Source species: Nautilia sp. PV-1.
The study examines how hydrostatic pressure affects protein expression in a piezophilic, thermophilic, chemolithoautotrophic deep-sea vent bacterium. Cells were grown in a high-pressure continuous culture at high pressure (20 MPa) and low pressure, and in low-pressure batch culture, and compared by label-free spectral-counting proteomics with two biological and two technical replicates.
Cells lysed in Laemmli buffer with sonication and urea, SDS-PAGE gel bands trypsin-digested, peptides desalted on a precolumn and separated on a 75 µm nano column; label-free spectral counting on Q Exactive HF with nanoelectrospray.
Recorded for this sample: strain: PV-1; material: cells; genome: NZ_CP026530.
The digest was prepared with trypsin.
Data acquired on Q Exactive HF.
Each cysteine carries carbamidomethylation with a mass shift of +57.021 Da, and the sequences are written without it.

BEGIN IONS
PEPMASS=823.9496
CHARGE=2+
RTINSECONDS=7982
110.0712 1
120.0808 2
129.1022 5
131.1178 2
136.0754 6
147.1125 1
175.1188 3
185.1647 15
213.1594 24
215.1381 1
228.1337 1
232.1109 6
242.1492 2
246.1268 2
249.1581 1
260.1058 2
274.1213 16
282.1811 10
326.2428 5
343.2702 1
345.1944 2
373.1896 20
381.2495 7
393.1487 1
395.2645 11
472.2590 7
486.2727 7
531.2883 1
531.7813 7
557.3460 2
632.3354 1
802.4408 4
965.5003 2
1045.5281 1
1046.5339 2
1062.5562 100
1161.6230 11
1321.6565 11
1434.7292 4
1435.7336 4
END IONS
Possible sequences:
- IVICVPYGLTQVER: high
Modifications: only the fixed ones
Bonds covered: 9 of 13
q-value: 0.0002
Protein match: Cell shape-determining protein MreB (mreB, B9L774)
Protein positions: 107-120
Observed mass: 1645.885 Da
Order not shown by the fragments: I1-V2, G8-L9, Q11-E13
Peak identities: 1062.5562 [y9], 213.1594 [b2], 373.1896 [int. VIC], 274.1213 [int. IC], 185.1647 [a2], 1161.6230 [y10], 1321.6565 [y11], 531.7813 [y9²⁺], 486.2727 [b4], 472.2590 [int. VICV], 136.0754 [immonium Y], 232.1109 [int. CV-CO], 326.2428 [b3], 1435.7336 [y12 M+1], 1434.7292 [y12], 802.4408 [y7], 175.1188 [y1], 260.1058 [int. CV], 965.5003 [y8], 246.1268 [int. IC-CO], 1046.5339 [y9-NH3 M+1], 632.3354 [y5], 531.2883 [y4], 215.1381 [int. LT], 1045.5281 [y9-NH3], 228.1337 [int. QV]